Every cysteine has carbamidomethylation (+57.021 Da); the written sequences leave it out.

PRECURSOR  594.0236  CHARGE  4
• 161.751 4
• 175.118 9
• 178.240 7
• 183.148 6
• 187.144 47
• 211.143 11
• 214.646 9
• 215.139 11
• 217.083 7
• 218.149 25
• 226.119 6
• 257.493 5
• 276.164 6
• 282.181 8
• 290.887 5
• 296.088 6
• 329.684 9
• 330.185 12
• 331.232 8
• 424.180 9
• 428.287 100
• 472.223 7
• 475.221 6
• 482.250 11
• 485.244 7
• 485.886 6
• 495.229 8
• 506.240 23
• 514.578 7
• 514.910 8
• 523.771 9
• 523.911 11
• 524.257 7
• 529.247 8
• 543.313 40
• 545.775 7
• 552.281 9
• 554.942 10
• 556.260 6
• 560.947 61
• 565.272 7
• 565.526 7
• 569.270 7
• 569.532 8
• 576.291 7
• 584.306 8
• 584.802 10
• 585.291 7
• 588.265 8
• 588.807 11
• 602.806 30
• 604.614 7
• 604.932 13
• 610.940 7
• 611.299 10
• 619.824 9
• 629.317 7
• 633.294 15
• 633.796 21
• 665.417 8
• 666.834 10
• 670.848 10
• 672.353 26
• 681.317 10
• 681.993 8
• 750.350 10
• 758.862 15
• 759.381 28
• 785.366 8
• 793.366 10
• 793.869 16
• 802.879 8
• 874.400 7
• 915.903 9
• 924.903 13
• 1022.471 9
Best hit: TLKGHKHEDGTQS(ph)DSEDPLAK
Confidence in the match: 98%
Mods: phosphorylation on S13
Chemical formula: C95H154N29O40P
Calculated monoisotopic mass: 2372.0645 Da
Precursor mass error: +0.3 ppm
Share of listed intensity explained: 44%
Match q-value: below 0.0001
Source protein: Centrosomal protein of 170 kDa protein B (Cep170b, Q80U49)
Taxon: Mus musculus
What each peak is:
183.15 PL-CO internal
187.14 a2
211.14 PL internal
214.65 y4(2+)
215.14 b2
217.08 SE internal
218.15 y2
282.18 PLA internal
331.23 y3
428.29 y4
472.22 y9-H3PO4(2+)
523.77 b9(2+)
543.31 y5
552.28 b10(2+)
569.53 precursor-H3PO4(4+)
602.81 b11(2+)
665.42 b6
666.83 b12(2+)
672.35 y6
758.86 b14-H3PO4(2+)
759.38 y7
874.40 y8

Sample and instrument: The analysed material came from Mus musculus. Sample details: strain: C57; material: sensorimotor cortex homogenate; treatment: alpha-synuclein preformed fibrils; time: 3 months post-injection; extract: phosphopeptide enrichment (PolyMAC). Enzyme used for proteolysis: trypsin. MS instrument: Orbitrap Fusion Lumos | fragmentation: HCD.